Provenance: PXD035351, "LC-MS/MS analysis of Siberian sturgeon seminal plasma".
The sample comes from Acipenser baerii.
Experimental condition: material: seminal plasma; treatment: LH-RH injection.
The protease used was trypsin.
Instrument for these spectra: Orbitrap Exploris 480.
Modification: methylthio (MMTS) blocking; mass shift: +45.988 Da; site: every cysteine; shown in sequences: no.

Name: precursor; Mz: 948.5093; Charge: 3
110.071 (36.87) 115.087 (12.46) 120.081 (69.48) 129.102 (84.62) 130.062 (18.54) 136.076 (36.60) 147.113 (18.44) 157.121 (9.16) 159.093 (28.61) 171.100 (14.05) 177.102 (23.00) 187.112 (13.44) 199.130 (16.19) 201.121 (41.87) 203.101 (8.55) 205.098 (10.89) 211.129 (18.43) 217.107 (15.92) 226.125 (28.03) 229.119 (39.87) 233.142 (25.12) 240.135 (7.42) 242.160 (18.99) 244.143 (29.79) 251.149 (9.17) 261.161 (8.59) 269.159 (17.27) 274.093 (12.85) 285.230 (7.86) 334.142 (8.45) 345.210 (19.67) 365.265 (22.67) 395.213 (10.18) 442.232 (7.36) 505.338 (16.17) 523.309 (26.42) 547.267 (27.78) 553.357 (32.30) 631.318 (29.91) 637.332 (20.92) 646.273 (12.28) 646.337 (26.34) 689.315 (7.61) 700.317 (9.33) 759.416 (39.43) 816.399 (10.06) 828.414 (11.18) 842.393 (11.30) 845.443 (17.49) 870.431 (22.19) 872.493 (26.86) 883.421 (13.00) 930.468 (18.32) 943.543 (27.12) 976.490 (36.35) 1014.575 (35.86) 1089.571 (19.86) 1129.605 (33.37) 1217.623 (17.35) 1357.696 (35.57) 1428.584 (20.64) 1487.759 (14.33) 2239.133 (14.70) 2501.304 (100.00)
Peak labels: y5 at 547.267, y6 at 646.337, y7 at 759.416, y8 at 872.493, y9 at 943.543, y10 at 1014.575, y11 at 1129.605, y13 at 1357.696, b2 at 229.119, a2 at 201.121, internal-PTDK at 442.232, internal-PTDKEE at 700.317, immonium F at 120.081
Top hit: EVIPTDKEEVAFKDLDAAILVGSMPR
How sure: 90%
Lower-ranked matches: none close
Modified residues: none | Calculated mass: 2842.4786 Da | Matched intensity: 28% | Bonds covered: 9 of 25 | Order taken from the database: E1-V2, I3-K13, D14-L15, G22-R26